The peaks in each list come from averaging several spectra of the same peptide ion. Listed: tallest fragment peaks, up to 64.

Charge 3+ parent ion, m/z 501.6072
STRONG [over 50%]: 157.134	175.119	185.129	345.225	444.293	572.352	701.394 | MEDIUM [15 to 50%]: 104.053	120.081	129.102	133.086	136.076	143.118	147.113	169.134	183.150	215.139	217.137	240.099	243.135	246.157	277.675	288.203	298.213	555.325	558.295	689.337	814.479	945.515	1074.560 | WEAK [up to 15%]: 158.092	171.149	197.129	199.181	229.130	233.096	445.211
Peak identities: 104.053 immonium M | 157.134 a2 | 158.092 y1-NH3 | 175.119 y1 | 185.129 b2 | 215.139 internal LE-CO | 229.130 y2-NH3 | 243.135 internal LE | 246.157 y2 | 298.213 b3 | 345.225 y3 | 444.293 y4 | 555.325 y5-NH3 | 558.295 b5 | 572.352 y5 | 689.337 b6 | 701.394 y6 | 814.479 y7 | 945.515 y8 | 1074.560 y9
Matches:
  ALLMEMLEQVVAR: 0.99
PTMs: none | Formula: C65H115N17O19S2 | Calculated monoisotopic mass: 1501.7997 Da | Backbone bonds with an ion: 11 of 12 | Order not shown by the fragments: A1-L2

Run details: The biological source of the sample is Escherichia coli. How were the ions fragmented? By HCD.